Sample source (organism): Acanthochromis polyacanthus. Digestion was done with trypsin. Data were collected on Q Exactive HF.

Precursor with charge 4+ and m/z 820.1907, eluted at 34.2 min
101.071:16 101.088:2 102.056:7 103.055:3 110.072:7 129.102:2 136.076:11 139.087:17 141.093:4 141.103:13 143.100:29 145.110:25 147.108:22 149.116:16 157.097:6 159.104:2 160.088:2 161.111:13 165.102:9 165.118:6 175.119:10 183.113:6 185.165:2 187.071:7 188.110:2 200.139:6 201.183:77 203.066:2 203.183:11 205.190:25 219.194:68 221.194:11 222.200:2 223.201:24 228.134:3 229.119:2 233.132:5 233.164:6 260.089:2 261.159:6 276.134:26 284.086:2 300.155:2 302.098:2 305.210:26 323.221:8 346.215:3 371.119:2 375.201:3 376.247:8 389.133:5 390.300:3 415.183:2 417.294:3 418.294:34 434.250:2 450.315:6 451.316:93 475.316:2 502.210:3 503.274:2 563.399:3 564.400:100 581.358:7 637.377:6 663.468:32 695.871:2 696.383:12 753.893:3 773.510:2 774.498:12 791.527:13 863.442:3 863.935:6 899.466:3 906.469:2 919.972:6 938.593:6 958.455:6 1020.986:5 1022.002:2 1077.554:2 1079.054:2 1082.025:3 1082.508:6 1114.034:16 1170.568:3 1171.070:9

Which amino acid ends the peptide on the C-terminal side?
It is lysine (K).

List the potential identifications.
[iTRAQ8plex]-IYDM[Oxidation]DK[iTRAQ8plex]DGYISN[Deamidated]GELFQVLK[iTRAQ8plex]
Match confidence: fairly confident
Other contenders: none close

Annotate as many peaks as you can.
564.400: y2
451.316: y1
418.294: b1
663.468: y3
305.210: cleaved tag
1114.034: b14(2+)
101.071: Imm-Q
791.527: y4
774.498: y4-NH3
696.383: b3
136.076: Imm-Y
102.056: Imm-E
581.358: b2
919.972: b10(2+)
938.593: y5
1170.568: b15(2+)
375.201: internal-FQV
390.300: a1
302.098: internal-N[Deamidated]GE
260.089: internal-SN[Deamidated]G
773.510: y4-H2O
695.871: b6(2+)
415.183: internal-N[Deamidated]GEL
300.155: internal-GEL
284.086: internal-N[Deamidated]GE-H2O

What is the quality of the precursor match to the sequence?
Computed m/z 820.1912, giving -0.6 ppm error.

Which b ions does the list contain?
b1, b2, b3, b6, b10, b14 and b15.

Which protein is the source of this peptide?
Protein phosphatase 3, regulatory subunit B, alpha a (PPP3R1, A0A3Q1EJ90), residues 98 to 117.